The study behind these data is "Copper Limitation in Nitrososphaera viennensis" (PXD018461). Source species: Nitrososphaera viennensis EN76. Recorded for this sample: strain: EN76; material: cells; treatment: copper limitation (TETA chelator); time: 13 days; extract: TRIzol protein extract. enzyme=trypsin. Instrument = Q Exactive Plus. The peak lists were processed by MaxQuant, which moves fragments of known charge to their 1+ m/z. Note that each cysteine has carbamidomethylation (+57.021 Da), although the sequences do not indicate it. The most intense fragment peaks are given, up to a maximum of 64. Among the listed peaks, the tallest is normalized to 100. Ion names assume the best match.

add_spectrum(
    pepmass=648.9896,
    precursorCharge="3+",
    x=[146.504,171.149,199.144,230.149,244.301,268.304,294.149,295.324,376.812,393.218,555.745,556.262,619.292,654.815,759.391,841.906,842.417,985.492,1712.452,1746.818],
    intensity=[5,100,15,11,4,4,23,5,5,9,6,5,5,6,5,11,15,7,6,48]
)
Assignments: 294.149: y2 | 393.218: y3 | 1746.818: y15 | 199.144: b2 | 985.492: b9 | 619.292: b11++ | 654.815: b12++ | 230.149: y2-CH4SO | 171.149: a2
Proposed sequence: VVDEADRSLHDALMVM(+15.99)K
Estimated confidence: 0.90
Other possibilities: none in contention
Mods: oxidation on M16; Chemical formula: C81H137N23O28S2; Explained intensity: 76%; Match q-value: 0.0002